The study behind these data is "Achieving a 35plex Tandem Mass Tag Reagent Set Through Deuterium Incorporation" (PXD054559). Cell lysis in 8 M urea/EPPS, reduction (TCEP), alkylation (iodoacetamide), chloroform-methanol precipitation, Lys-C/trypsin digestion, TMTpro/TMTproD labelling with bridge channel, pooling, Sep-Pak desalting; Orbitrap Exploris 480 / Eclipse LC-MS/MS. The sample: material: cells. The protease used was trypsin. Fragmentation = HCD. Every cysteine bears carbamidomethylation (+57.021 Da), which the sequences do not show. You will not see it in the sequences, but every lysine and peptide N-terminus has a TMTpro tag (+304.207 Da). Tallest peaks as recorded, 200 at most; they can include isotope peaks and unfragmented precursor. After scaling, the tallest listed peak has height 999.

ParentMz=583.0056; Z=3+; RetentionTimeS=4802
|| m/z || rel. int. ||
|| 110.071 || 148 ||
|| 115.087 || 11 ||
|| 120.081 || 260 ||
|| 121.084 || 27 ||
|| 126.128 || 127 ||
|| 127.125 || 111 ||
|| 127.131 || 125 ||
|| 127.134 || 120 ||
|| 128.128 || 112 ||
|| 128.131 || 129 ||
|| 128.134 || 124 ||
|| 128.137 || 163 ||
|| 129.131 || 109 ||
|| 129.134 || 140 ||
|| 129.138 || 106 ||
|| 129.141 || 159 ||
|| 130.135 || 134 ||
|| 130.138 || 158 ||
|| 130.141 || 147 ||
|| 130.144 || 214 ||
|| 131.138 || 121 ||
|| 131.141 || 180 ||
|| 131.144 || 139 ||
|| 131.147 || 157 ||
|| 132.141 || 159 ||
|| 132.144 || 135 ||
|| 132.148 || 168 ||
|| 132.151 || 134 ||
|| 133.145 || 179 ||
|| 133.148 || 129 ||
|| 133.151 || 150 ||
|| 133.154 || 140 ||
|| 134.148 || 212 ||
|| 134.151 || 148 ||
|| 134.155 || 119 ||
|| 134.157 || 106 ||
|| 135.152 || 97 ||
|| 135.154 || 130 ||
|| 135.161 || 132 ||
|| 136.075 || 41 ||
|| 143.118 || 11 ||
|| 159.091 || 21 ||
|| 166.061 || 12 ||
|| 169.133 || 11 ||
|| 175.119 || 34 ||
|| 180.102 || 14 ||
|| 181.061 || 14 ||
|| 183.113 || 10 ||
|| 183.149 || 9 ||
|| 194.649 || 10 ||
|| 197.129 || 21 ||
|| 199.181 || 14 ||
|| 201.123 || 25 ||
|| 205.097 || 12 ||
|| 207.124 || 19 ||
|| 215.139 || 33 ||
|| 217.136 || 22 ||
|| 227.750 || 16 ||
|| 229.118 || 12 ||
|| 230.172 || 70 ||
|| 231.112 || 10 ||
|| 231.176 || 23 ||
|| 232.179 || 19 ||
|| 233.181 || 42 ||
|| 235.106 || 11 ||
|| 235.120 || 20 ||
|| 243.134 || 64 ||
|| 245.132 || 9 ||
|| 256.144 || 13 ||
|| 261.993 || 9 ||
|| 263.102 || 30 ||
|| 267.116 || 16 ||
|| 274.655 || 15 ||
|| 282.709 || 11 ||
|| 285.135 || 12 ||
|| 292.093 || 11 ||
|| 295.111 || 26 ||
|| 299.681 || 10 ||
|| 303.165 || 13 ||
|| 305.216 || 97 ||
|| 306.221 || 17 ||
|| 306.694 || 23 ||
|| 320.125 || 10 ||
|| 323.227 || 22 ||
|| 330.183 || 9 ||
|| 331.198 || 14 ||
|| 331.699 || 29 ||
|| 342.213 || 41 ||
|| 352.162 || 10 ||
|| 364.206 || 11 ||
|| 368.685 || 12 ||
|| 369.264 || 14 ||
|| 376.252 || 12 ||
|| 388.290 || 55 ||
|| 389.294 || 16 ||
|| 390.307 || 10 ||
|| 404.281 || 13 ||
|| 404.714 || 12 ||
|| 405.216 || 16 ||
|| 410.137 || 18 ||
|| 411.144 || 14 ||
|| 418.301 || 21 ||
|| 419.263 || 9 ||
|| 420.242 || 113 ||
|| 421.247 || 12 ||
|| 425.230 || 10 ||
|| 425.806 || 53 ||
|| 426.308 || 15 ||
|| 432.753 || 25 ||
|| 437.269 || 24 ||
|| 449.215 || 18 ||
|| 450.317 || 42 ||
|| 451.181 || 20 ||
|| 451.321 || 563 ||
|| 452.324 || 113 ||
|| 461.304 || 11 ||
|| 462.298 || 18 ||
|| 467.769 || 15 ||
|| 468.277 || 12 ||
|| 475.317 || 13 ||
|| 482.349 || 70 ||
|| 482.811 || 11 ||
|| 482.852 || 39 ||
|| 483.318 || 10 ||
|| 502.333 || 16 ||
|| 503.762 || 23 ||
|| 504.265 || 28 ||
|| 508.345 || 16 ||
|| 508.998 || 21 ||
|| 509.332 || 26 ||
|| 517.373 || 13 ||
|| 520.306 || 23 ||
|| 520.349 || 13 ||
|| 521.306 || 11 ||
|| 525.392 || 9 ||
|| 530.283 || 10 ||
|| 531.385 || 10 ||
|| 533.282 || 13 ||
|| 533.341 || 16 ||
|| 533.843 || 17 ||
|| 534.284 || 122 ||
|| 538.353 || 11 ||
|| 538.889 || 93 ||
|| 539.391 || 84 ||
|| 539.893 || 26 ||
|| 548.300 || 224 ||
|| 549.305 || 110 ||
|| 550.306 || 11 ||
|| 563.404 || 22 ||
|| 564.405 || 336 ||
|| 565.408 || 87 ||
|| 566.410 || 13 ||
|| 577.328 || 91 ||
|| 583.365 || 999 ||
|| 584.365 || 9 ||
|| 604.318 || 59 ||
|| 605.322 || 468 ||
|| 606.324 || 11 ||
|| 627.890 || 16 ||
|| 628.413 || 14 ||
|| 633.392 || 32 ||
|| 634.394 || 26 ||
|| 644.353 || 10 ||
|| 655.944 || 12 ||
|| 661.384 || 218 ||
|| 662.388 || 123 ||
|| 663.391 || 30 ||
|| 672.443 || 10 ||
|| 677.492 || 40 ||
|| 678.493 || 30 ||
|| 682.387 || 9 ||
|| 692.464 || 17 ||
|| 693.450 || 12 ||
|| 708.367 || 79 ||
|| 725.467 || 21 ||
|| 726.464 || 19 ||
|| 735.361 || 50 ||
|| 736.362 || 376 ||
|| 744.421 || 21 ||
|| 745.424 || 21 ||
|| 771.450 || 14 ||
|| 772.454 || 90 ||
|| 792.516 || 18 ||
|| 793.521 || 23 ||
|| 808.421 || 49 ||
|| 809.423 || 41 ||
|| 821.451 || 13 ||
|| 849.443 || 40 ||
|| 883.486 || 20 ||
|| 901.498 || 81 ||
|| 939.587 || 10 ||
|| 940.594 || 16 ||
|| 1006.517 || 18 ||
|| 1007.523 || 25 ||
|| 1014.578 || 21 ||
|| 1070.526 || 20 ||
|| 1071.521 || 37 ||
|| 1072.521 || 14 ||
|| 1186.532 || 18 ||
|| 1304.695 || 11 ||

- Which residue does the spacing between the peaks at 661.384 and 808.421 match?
  That is a gap of 147.037, so it matches methionine (M) with oxidation (residue mass 147.035).

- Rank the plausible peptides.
  #1 DQLM(ox)FDLLK (prob. 0.99)

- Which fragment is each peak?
  120.081 [Imm-F], 121.084 [Imm-F isotope], 126.128 [reporter ion], 127.125 [reporter ion], 127.131 [reporter ion], 127.134 [reporter ion], 128.128 [reporter ion], 128.131 [reporter ion], 128.134 [reporter ion], 128.137 [reporter ion], 129.131 [reporter ion], 129.134 [reporter ion], 129.138 [reporter ion], 129.141 [reporter ion], 130.135 [reporter ion], 130.138 [reporter ion], 130.141 [reporter ion], 130.144 [reporter ion], 131.138 [reporter ion], 131.141 [reporter ion], 131.144 [reporter ion], 131.147 [reporter ion], 132.141 [reporter ion], 132.144 [reporter ion], 132.148 [reporter ion], 132.151 [reporter ion], 133.145 [reporter ion], 133.148 [reporter ion], 133.151 [reporter ion], 133.154 [reporter ion], 134.148 [reporter ion], 134.151 [reporter ion], 134.155 [reporter ion], 134.157 [reporter ion], 135.152 [reporter ion], 135.154 [reporter ion], 135.161 [reporter ion], 282.709 [y2++], 305.216 [whole tag], 306.221 [whole tag isotope], 410.137 [int. M(ox)FD], 420.242 [b1], 421.247 [b1 isotope], 451.321 [y1], 452.324 [y1 isotope], 520.306 [a2], 521.306 [a2 isotope], 548.300 [b2], 549.305 [b2 isotope], 550.306 [b2 2nd isotope], 564.405 [y2], 565.408 [y2 isotope], 566.410 [y2 2nd isotope], 577.328 [precursor-NH3+++], 633.392 [a3], 634.394 [a3 isotope], 644.353 [b3-NH3], 661.384 [b3], 662.388 [b3 isotope], 663.391 [b3 2nd isotope], 677.492 [y3], 678.493 [y3 isotope], 744.421 [b4-CH4SO], 792.516 [y4], 808.421 [b4], 809.423 [b4 isotope], 939.587 [y5], 1006.517 [b6-CH4SO], 1070.526 [b6]

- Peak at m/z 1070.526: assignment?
  m/z 1070.526 is b6: the first 6 residues (DQLMFD), charge 1+.

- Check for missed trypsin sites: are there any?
  None were missed.

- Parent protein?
  Dual E2 ubiquitin-conjugating enzyme/E3 ubiquitin-protein ligase BIRC6 (BIRC6, Q9NR09), residues 2916 to 2924.

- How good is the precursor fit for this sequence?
  theoretical_mz=583.0034; error=+3.8 ppm.